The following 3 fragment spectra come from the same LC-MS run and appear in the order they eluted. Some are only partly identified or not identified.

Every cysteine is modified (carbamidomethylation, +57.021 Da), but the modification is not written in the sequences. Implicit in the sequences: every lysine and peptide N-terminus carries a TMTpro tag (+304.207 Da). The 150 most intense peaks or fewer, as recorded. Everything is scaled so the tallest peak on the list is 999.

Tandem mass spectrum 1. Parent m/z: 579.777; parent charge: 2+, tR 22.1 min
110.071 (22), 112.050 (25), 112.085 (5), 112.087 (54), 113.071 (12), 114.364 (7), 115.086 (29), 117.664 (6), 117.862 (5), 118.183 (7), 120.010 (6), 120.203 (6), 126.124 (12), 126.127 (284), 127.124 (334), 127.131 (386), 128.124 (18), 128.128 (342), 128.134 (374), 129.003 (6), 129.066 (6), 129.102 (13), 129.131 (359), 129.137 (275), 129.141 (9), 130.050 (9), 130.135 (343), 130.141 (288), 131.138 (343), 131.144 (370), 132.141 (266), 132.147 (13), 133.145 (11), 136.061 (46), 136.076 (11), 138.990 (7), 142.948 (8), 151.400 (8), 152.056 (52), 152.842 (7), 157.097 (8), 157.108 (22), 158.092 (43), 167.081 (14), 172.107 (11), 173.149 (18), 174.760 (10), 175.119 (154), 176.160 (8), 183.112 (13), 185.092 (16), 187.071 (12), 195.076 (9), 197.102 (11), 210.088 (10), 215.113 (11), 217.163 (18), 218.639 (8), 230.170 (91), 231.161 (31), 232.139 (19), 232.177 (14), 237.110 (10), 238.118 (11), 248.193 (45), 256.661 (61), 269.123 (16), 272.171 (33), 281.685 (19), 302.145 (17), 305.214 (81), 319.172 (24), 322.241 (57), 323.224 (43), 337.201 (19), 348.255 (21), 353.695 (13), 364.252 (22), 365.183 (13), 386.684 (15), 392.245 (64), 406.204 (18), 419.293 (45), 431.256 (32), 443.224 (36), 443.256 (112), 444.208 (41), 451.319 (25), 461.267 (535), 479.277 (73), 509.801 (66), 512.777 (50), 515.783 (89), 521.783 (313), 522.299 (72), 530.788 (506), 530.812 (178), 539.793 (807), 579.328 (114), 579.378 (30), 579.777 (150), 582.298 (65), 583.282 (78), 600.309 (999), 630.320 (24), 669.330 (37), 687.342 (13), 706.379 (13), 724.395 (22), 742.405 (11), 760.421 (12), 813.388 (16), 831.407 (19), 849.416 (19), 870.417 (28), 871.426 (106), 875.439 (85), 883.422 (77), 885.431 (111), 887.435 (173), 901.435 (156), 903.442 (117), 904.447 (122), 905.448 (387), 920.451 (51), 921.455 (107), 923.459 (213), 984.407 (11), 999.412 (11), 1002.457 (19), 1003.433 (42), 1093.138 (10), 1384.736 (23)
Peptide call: SS[Phospho]PPSSGR (high)
Elemental formula: C38[13C]7H77N12[15N]2O19P
Intensity explained: 58%
Bond coverage: 6 of 7
Assigned peaks: 600.309 y6+, 461.267 b2-H3PO4+, 530.788 prec-H3PO4++, 127.131 reporter, 128.134 reporter, 131.144 reporter, 129.131 reporter, 131.138 reporter, 130.135 reporter, 128.128 reporter, 127.124 reporter, 130.141 reporter, 126.127 reporter, 129.137 reporter, 132.141 reporter, 175.119 y1+, 579.777 prec++, 305.214 cleaved tag, 583.282 y6-NH3+, 582.298 y6-H2O+, 392.245 b1+, 112.087 immonium R-NH3, 158.092 y1-NH3+, 669.330 y7-H3PO4+, 319.172 y3+, 364.252 a1+, 157.108 y1-H2O+, 232.139 y2+, 128.124 reporter, 406.204 y4+, 302.145 y3-NH3+, 132.147 reporter, 126.124 reporter, 742.405 b5-H3PO4+, 215.113 y2-NH3+, 133.145 reporter, 129.141 reporter

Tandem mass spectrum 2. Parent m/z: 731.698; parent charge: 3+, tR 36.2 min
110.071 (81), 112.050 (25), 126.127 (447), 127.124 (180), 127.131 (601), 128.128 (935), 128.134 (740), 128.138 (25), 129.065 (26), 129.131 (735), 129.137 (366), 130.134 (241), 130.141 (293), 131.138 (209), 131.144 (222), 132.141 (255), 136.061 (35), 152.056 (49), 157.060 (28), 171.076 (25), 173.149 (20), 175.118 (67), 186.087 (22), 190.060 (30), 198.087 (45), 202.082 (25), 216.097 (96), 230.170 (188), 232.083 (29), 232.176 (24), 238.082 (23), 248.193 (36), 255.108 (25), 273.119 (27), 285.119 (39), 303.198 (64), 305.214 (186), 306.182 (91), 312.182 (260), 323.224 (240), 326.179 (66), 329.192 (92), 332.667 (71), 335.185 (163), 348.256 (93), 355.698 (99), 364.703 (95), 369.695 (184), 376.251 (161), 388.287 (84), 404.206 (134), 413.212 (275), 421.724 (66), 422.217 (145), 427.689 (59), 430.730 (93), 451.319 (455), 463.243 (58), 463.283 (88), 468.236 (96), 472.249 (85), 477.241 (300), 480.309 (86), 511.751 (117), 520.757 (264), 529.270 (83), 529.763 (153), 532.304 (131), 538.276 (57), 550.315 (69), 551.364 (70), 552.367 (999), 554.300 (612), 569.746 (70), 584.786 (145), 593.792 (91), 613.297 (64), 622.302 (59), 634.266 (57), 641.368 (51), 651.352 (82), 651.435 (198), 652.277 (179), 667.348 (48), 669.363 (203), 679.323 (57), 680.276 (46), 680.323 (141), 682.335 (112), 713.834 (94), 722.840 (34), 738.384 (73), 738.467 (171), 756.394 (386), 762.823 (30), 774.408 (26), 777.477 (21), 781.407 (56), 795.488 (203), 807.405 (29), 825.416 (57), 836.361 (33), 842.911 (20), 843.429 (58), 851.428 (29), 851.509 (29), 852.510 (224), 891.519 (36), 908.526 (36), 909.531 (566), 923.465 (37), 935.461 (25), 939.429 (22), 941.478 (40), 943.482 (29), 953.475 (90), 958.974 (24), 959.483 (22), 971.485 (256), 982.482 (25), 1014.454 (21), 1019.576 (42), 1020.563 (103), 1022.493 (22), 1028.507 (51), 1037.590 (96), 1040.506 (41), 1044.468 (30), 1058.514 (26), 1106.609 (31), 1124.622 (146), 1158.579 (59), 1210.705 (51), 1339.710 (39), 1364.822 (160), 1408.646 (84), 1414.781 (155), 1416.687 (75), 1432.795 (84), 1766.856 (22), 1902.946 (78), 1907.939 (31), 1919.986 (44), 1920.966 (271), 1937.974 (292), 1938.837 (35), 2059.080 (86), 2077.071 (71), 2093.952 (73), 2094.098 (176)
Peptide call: ASS[Phospho]HSSQSQGGGSVTK (moderate); ASSHS[Phospho]SQSQGGGSVTK (very low)
Assigned peaks (top candidate): 552.367 y2+, 128.128 reporter, 128.134 reporter, 129.131 reporter, 554.300 y9-NH3++, 127.131 reporter, 909.531 y7+, 451.319 y1+, 126.127 reporter, 756.394 b5-H3PO4+, 129.137 reporter, 130.141 reporter, 971.485 b7-H3PO4+, 132.141 reporter, 130.134 reporter, 852.510 y6+, 131.144 reporter, 131.138 reporter, 669.363 b4-H3PO4+, 795.488 y5+, 651.435 y3+, 305.214 cleaved tag, 127.124 reporter, 738.467 y4+, 335.185 b4-H3PO4++, 376.251 b1+, 529.763 b8-H3PO4++, 1124.622 y9+, 422.217 b6-H3PO4++, 532.304 b3-H3PO4+, 1020.563 y8-NH3+, 1037.590 y8+, 216.097 internal-SQ, 348.256 a1+, 593.792 b9-H3PO4++, 463.283 b2+, 110.071 immonium H, 569.746 b8-H2O++, 622.302 b10-H3PO4++, 427.689 b5++, 843.429 b6-H3PO4+, 634.266 b9-NH3++, 679.323 b12-H3PO4++, 198.087 internal-SQ-H2O, 1019.576 y8-H2O+, 1339.710 y11+, 891.519 y7-H2O+, 722.840 b13-H3PO4++, 836.361 b5-H2O+, 1106.609 y9-H2O+, 762.823 b13-H2O++, 273.119 internal-SQG, 1058.514 b8-H3PO4+, 128.138 reporter, 255.108 internal-SQG-H2O, 202.082 internal-GGS, 186.087 internal-QG, 777.477 y5-H2O+

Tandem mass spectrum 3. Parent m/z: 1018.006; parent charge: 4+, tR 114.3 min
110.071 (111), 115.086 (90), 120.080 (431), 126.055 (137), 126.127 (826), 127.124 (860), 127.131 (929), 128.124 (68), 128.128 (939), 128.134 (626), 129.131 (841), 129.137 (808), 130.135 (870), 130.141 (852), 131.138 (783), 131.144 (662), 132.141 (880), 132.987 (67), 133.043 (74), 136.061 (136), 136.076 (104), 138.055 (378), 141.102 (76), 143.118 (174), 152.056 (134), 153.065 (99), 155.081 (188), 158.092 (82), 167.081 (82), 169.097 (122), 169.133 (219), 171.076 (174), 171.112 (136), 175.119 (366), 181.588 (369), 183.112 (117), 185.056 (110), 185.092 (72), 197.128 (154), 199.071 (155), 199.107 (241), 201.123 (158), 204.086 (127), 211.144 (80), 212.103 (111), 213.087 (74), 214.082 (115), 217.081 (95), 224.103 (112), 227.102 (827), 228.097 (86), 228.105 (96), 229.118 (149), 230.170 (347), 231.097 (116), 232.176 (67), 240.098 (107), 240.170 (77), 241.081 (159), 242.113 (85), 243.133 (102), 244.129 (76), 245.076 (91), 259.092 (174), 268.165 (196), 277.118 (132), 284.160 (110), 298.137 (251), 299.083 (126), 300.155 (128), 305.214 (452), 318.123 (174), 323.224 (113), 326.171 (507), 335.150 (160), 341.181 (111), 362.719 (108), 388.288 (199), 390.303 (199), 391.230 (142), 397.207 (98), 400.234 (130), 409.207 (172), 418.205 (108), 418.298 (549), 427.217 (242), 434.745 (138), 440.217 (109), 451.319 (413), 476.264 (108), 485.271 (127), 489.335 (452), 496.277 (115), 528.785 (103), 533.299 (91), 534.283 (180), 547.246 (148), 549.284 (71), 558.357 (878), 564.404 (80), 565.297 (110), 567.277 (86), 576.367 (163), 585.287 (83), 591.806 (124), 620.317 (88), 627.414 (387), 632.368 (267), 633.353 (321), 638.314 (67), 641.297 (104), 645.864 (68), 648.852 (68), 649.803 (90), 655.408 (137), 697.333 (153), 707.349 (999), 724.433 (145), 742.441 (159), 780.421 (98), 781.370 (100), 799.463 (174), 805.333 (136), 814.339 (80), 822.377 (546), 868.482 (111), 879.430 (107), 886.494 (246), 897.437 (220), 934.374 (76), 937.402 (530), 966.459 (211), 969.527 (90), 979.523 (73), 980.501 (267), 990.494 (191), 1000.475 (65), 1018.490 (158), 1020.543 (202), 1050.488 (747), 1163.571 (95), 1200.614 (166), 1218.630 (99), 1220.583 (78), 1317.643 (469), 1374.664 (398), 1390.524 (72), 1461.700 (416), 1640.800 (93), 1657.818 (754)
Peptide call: LAS[Phospho]PSGSTSSGLEVVAPEVTSAPVSGPGILDDSATICR (moderate); LASPS[Phospho]GSTSSGLEVVAPEVTSAPVSGPGILDDSATICR (very low)
Assigned peaks (top candidate): 707.349 y6+, 128.128 reporter, 127.131 reporter, 132.141 reporter, 558.357 b3-H3PO4+, 130.135 reporter, 127.124 reporter, 130.141 reporter, 129.131 reporter, 126.127 reporter, 129.137 reporter, 131.138 reporter, 1050.488 y9+, 131.144 reporter, 128.134 reporter, 418.298 b1+, 822.377 y7+, 937.402 y8+, 326.171 internal-PEV, 1317.643 y12+, 305.214 cleaved tag, 489.335 b2+, 1461.700 y14+, 1374.664 y13+, 175.119 y1+, 298.137 internal-APE, 886.494 b7-H3PO4+, 427.217 internal-PEVT, 897.437 b6+, 966.459 b7-H2O+, 390.303 a1+, 268.165 internal-VAP, 799.463 b6-H3PO4+, 318.123 y2-NH3+, 335.150 y2+, 742.441 b5-H3PO4+, 655.408 b4-H3PO4+, 300.155 internal-GLE, 496.277 internal-PGILD, 224.103 internal-PSG-H2O, 212.103 internal-GPG, 341.181 internal-PVSG, 284.160 internal-PVS, 879.430 b6-H2O+, 1218.630 b11-H3PO4+, 397.207 internal-VAPE, 1163.571 y10+, 1640.800 y16-NH3+, 620.317 y5+, 242.113 internal-PSG, 585.287 internal-PEVTSA, 158.092 y1-NH3+, 1220.583 y11+, 244.129 internal-VSG, 133.043 immonium C(cam), 549.284 y4+, 128.124 reporter

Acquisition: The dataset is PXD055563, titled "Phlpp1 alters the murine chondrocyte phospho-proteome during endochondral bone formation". Taxonomy: Mus musculus. enzyme=trypsin. The instrument in this experiment was Orbitrap Fusion Lumos.